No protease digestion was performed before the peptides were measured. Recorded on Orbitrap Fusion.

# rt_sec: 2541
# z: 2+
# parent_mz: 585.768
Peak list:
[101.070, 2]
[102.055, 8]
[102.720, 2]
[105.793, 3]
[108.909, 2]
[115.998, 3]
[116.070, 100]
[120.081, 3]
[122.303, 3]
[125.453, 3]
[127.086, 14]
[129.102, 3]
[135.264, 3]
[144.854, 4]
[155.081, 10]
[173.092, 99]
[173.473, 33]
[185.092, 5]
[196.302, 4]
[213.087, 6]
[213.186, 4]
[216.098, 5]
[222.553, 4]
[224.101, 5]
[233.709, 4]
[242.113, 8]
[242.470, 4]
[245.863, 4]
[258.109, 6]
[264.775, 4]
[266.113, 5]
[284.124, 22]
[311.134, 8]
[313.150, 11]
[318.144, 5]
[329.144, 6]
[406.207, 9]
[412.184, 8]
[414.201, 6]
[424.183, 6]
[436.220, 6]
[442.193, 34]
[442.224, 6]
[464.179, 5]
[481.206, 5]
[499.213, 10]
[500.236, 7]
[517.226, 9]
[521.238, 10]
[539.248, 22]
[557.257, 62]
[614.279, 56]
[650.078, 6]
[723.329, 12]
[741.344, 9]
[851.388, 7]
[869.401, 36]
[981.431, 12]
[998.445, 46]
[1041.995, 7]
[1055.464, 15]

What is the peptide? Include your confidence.
GPSSLDPSQEGP, 99%

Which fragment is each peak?
116.070 (y1), 173.092 (y2), 517.226 (y5), 614.279 (y6), 155.081 (b2), 242.113 (b3), 329.144 (b4), 442.224 (b5), 557.257 (b6), 741.344 (b8), 869.401 (b9), 998.445 (b10), 1055.464 (b11), 284.124 (y3-H2O), 412.184 (y4-H2O), 499.213 (y5-H2O), 224.101 (b3-H2O), 311.134 (b4-H2O), 539.248 (b6-H2O), 723.329 (b8-H2O), 851.388 (b9-H2O), 127.086 (a2), 185.092 (internal PS), 213.087 (internal DP), 216.098 (internal SQ), 258.109 (internal QE), 313.150 (internal PSQ), 442.193 (internal PSQE), 500.236 (internal PSSLD), 101.070 (immonium Q), 102.055 (immonium E)